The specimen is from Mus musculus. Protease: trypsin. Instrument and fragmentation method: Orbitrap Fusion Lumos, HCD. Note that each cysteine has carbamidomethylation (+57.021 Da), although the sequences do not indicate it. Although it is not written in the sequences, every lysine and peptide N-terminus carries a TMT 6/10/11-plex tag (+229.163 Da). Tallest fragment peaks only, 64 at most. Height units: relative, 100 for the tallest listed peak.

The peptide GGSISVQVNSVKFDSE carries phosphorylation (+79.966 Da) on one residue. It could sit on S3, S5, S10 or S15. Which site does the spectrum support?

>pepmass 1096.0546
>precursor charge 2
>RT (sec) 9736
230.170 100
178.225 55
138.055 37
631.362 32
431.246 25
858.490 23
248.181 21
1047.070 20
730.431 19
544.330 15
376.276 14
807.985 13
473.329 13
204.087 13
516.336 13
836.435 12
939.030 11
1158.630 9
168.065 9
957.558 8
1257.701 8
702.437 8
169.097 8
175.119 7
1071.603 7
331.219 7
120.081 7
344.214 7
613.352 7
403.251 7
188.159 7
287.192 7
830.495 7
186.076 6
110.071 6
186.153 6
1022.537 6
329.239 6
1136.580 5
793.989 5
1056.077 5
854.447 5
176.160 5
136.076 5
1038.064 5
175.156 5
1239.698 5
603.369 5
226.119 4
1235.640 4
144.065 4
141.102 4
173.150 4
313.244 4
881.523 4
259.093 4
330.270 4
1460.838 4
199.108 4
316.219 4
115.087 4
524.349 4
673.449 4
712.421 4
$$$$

For b12^2 at 807.985, b14^2 at 939.030 and b10 at 1158.630, S15 gives a match and placement on S10 gives none. S15 fits b5 at 631.362, b6 at 730.431 and b7 at 858.490; the alternative, S5, fails to. Agreement with b3 at 431.246, b5 at 631.362 and b7 at 858.490 is found for S15 but not for S3. It sits on S15: GGSISVQVNSVKFDS[Phospho]E.

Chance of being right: 99%
Interpreted peaks:
  120.081 immonium F
  230.170 tag ion
  287.192 b1
  316.219 a2
  344.214 b2
  403.251 a3
  431.246 b3
  516.336 a4
  544.330 b4
  603.369 a5
  613.352 b5-18
  631.362 b5
  702.437 a6
  712.421 b6-18
  730.431 b6
  807.985 b12^2
  830.495 a7
  836.435 y5-98
  858.490 b7
  881.523 b13^2
  939.030 b14^2
  957.558 b8
  1022.537 b15^2
  1047.070 precursor-98^2
  1071.603 b9
  1136.580 y8-98
  1158.630 b10
  1235.640 y9-98
  1239.698 b11-18
  1257.701 b11